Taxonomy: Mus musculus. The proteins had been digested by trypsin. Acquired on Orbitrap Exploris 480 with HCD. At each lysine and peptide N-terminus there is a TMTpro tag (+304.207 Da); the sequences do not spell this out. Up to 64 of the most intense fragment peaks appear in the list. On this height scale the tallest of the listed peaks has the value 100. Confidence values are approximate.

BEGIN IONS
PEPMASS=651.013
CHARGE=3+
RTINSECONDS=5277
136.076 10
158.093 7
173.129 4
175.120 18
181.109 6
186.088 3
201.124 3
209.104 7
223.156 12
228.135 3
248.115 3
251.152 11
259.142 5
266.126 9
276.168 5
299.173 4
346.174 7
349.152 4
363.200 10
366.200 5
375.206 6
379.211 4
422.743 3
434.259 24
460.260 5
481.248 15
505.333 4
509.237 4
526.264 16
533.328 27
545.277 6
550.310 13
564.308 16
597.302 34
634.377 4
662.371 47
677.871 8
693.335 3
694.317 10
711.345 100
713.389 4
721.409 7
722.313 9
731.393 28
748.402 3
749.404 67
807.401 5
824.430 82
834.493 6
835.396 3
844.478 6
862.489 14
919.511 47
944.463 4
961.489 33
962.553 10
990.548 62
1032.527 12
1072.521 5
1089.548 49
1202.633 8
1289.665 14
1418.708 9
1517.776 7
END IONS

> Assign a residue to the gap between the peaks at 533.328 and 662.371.
The separation is 129.043, consistent with glutamate (E) at residue mass 129.043.

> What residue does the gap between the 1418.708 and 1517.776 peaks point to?
Spacing 99.068 -> valine (V), residue mass 99.068.

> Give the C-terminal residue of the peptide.
Arginine (R).

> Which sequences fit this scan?
EVESIGAHLNAYSTR (confidence 99%)

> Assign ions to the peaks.
136.076,imm Y
158.093,y1-NH3
173.129,int. SI-CO
175.120,y1
181.109,int. AH-CO
186.088,int. NA
201.124,int. SI
209.104,int. AH
223.156,int. HL-CO
228.135,int. LN
251.152,int. HL
259.142,y2-NH3
266.126,int. GAH
276.168,y2
299.173,int. LNA
346.174,y3-NH3
349.152,int. NAY
363.200,y3
379.211,int. IGAH
434.259,b1
481.248,y8(2+)
505.333,a2
509.237,y4-NH3
526.264,y4
533.328,b2
545.277,y10(2+)
564.308,b8(2+)
597.302,y5
634.377,a3
662.371,b3
677.871,b10(2+)
693.335,y6-H2O
694.317,y6-NH3
711.345,y6
713.389,b11(2+)
721.409,a4
731.393,b4-H2O
749.404,b4
807.401,y7-NH3
824.430,y7
834.493,a5
844.478,b5-H2O
862.489,b5
919.511,b6
944.463,y8-NH3
961.489,y8
962.553,a7
990.548,b7
1032.527,y9
1072.521,y10-NH3
1089.548,y10
1202.633,y11
1289.665,y12
1418.708,y13
1517.776,y14

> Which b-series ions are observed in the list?
b1, b2, b3, b4, b5, b6, b7, b8, b10 and b11.